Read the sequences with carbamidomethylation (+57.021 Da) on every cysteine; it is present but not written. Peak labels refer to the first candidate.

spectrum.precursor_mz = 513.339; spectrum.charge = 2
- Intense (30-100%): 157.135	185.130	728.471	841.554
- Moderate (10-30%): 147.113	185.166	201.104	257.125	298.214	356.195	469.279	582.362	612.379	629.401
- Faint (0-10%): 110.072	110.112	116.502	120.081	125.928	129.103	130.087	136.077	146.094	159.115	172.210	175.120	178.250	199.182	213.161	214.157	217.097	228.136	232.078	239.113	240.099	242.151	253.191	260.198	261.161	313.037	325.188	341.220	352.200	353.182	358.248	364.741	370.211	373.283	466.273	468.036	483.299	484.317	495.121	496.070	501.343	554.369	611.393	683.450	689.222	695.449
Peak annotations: 147.11 is y1 +K, 260.20 is y2 +I, 373.28 is y3 +I, 501.34 is y4 +Q, 629.40 is y5 +Q, 728.47 is y6 +V, 364.74 is y6++, 841.55 is y7 +L, 185.13 is b2 +AI, 298.21 is b3 +L, 129.10 is y1-H2O, 130.09 is y1-NH3, 484.32 is y4-NH3, 612.38 is y5-NH3, 157.14 is a2, 185.17 is internal LV-CO, 213.16 is internal LV, 214.16 is internal QI-CO, 228.14 is internal VQ, 242.15 is internal QI, 257.13 is internal QQ, 341.22 is internal LVQ, 356.20 is internal VQQ, 370.21 is internal QQI, 469.28 is internal LVQQ, 483.30 is internal QQII
Best match: AILVQQIIK, 99%
Modifications: none | Chemical formula: C48H88N12O12 | Calculated mass: 1024.6645 Da | Cleavages seen: 7 of 8 | From protein: Testis-expressed protein 10 (TEX10, Q9NXF1) | Position in protein: 881-889 | Species: Homo sapiens | Measured neutral mass: 1024.663 Da

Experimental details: This one is from Homo sapiens. Recorded for this sample: material: BCL6 immunocomplex gel band; extract: BCL6 immunoprecipitation, in-gel trypsin digest; treatment: bait: BCL6. Proteins were digested with trypsin. Spectra were acquired by HCD fragmentation; the instrument was Orbitrap Fusion Lumos.